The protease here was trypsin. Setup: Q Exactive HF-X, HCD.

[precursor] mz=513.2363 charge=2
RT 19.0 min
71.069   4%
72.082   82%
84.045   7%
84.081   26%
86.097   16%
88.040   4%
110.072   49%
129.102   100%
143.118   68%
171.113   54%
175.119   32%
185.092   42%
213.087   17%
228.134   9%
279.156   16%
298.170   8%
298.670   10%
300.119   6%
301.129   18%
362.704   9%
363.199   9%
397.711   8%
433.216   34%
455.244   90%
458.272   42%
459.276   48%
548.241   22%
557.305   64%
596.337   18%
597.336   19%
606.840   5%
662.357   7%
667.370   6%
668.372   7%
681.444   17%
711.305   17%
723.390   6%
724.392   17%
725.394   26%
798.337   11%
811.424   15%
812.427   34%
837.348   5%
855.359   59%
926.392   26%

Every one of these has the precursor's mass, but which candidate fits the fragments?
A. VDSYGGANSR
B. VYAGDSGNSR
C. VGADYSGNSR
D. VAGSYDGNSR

D - VAGSYDGNSR.

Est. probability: 99%
Labelled peaks: 72.082 is imm V; 88.040 is imm D; 143.118 is a(2); 171.113 is b(2); 175.119 is y(1); 228.134 is b(3); 433.216 is y(4); 548.241 is y(5); 711.305 is y(6); 798.337 is y(7); 837.348 is y(8)-H2O; 855.359 is y(8); 926.392 is y(9)